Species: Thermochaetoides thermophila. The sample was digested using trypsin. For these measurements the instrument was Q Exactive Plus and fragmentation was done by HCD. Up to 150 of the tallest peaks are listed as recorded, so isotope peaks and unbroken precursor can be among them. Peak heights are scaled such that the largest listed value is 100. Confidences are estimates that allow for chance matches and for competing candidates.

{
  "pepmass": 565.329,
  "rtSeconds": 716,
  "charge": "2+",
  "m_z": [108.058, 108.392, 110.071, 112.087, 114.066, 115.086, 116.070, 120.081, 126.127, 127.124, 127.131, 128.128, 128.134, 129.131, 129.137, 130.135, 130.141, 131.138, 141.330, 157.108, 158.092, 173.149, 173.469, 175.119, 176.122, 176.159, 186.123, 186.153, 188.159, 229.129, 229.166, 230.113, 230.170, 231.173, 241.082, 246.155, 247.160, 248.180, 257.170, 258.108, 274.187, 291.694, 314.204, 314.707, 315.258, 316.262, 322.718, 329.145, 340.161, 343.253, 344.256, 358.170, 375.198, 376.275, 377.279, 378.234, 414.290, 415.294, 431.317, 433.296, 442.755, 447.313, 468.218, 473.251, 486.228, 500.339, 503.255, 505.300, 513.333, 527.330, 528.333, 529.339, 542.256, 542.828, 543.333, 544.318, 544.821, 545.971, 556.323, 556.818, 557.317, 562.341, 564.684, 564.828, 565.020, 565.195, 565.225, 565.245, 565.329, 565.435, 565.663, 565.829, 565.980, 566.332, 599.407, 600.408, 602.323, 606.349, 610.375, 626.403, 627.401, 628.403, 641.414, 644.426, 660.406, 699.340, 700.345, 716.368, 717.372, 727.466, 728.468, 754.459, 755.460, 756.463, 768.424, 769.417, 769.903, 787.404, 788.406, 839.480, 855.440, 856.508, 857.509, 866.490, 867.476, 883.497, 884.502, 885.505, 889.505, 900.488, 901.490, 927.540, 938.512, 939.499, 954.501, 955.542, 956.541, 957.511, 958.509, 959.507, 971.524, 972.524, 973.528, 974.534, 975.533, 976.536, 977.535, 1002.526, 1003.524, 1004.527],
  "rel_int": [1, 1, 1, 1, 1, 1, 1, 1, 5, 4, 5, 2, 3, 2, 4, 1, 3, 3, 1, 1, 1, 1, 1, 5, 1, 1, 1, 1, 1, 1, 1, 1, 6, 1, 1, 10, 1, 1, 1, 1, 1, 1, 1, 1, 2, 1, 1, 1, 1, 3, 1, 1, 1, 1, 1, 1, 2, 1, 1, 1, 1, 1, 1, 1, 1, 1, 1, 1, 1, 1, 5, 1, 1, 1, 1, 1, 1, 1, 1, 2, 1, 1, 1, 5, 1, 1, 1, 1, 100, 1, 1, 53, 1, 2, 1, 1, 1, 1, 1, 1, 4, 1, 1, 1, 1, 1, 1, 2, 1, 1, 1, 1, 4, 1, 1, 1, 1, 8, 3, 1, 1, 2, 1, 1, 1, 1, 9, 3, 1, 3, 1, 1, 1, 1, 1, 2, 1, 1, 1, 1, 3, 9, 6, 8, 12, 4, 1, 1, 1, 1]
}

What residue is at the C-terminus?
Residue: arginine (R).

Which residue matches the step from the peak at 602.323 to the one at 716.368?
Measured gap 114.045 versus residue mass 114.043: a match to asparagine (N).

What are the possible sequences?
[+229.1629]-IANVQEAR (0.99)

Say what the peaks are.
immonium R-NH3 (112.087), reporter (126.127), reporter (127.124), reporter (127.131), reporter (128.128), reporter (128.134), reporter (129.131), reporter (129.137), reporter (130.135), reporter (130.141), reporter (131.138), y1-H2O (157.108), y1-NH3 (158.092), y1 (175.119), y1 iso1 (176.122), y2-NH3 (229.129), int QE-CO (230.113), whole tag (230.170), whole tag iso1 (231.173), y2 (246.155), y2 iso1 (247.160), int QE (258.108), a1 (315.258), a1 iso1 (316.262), int QEA (329.145), b1 (343.253), b1 iso1 (344.256), y3-NH3 (358.170), y3 (375.198), b2 (414.290), b2 iso1 (415.294), y4-NH3 (486.228), a3 (500.339), y4 (503.255), b3 (528.333), b3 iso1 (529.339), precursor-H2O²⁺ (556.323), precursor-NH3²⁺ (556.818), precursor-NH3²⁺ iso1 (557.317), precursor²⁺ (565.329), precursor²⁺ iso1 (565.829), precursor²⁺ iso2 (566.332), a4 (599.407), a4 iso1 (600.408), y5 (602.323), b4-NH3 (610.375), b4 (627.401), b4 iso1 (628.403), y6-NH3 (699.340), y6-NH3 iso1 (700.345), y6 (716.368), y6 iso1 (717.372), a5 (727.466), a5 iso1 (728.468), b5 (755.460), b5 iso1 (756.463), y7 (787.404), y7 iso1 (788.406), a6 (856.508), a6 iso1 (857.509), b6-H2O (866.490), b6-NH3 (867.476), b6 (884.502), b6 iso1 (885.505), a7 (927.540), b7-NH3 (938.512), b7 (955.542), b7 iso1 (956.541)